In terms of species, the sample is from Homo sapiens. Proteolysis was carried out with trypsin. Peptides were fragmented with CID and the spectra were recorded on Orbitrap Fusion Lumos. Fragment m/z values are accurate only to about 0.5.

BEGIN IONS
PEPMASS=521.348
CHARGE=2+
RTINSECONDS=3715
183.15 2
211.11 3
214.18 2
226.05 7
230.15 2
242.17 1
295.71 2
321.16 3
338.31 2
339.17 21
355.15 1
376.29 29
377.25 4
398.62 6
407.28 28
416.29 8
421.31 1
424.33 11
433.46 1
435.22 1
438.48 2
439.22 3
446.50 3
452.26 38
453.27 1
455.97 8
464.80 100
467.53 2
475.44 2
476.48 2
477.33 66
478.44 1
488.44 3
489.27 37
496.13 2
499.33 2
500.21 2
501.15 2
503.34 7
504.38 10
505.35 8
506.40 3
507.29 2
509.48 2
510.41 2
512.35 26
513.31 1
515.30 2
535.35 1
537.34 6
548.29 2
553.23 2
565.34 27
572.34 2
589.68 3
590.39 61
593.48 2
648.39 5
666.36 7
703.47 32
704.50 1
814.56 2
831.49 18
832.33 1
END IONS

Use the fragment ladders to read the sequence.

Taking the precursor at m/z 521.348 with its charge of 2+, we get a neutral mass of 1040.681 Da.

y series | from C-terminus | start H2O + H+ (19.018):
y1 376.29: +357.27 = K(+229.16)
y2 477.33: +101.04 = T
y3 590.39: +113.06 = L/I
y4 703.47: +113.08 = L/I
y5 831.49: +128.02 = Q
From the last y ion to the whole peptide (MH+): 210.20 = a gap, perhaps L/I + P

With a proton (1.007) as the starting point, the b ladder from the N-terminus reads:
b2 211.11: +210.10 = a gap, perhaps L/I + P
b3 339.17: +128.06 = Q
b4 452.26: +113.09 = L/I
b5 565.34: +113.08 = L/I
b6 666.36: +101.02 = T
Last b ion to MH+ minus water: 357.32 = K(+229.16)

The steps fix [gap 210.10]QLLTK[TMT6plex], where a mass stands for residues that they leave open. Read L as L or I.

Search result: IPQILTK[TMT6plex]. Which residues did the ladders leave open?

210.10 Da is IP, whose residues add up to 210.137.
Calculated mass 1040.680 Da; observed 1040.681 Da.

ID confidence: almost certain
Labelled peaks: 376.29 y1; 477.33 y2; 590.39 y3; 703.47 y4; 831.49 y5; 416.29 y5^2+; 464.80 y6^2+; 211.11 b2; 339.17 b3; 452.26 b4; 565.34 b5; 666.36 b6; 407.28 y5-18^2+; 455.97 y6-18^2+; 321.16 b3-18; 548.29 b5-17; 648.39 b6-18; 424.33 a4; 537.34 a5; 512.35 precursor-18^2+; 377.25 y1 iso1; 453.27 b4 iso1; 478.44 y2 iso1; 704.50 y4 iso1; 832.33 y5 iso1